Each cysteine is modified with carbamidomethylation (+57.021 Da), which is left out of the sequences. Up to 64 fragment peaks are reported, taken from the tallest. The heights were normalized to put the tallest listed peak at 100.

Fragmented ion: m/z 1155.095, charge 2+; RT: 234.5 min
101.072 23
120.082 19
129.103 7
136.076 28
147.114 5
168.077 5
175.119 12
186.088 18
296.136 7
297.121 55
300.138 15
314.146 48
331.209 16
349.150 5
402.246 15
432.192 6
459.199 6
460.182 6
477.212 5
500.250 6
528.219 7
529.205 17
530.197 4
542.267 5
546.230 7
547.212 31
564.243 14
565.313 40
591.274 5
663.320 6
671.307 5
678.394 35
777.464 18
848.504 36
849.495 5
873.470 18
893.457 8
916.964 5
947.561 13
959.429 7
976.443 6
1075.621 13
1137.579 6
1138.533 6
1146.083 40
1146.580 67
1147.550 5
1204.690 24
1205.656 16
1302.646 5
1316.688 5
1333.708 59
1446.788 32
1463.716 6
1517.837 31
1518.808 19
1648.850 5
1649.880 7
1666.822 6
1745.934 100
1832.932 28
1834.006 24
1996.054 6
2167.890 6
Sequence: QGQYSPMAIEEQVAVIYAGVR
Estimated probability: 90%
Other possibilities: none
Calculated mass: 2308.1522 Da; Explained intensity: 82%; Neutral mass: 2308.175 Da; Order taken from the database: Q1-G2, G19-V20
Marked peaks: 175.119 = y1 | 331.209 = y3 | 402.246 = y4 | 565.313 = y5 | 678.394 = y6 | 777.464 = y7 | 848.504 = y8 | 947.561 = y9 | 1075.621 = y10 | 1204.690 = y11 | 1333.708 = y12 | 1446.788 = y13 | 1517.837 = y14 | 1648.850 = y15 | 1745.934 = y16 | 873.470 = y16²⁺ | 1832.932 = y17 | 1996.054 = y18 | 186.088 = b2 | 314.146 = b3 | 477.212 = b4 | 564.243 = b5 | 976.443 = b9 | 1316.688 = y12-NH3 | 168.077 = b2-H2O | 296.136 = b3-H2O | 297.121 = b3-NH3 | 459.199 = b4-H2O | 460.182 = b4-NH3 | 546.230 = b5-H2O | 547.212 = b5-NH3 | 959.429 = b9-NH3 | 101.072 = a1 | 1146.083 = precursor-H2O²⁺ | 1146.580 = precursor-NH3²⁺ | 300.138 = PMA internal | 349.150 = GQY internal | 542.267 = PMAIE internal | 671.307 = PMAIEE internal | 136.076 = imm(Y)

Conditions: The sample analysed here came from Homo sapiens. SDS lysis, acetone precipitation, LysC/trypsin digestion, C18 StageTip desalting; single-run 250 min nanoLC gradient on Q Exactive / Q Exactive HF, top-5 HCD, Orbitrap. Experimental condition: material: cell line; strain: IGROV1. The digestion used trypsin. Note that fragmentation was by HCD.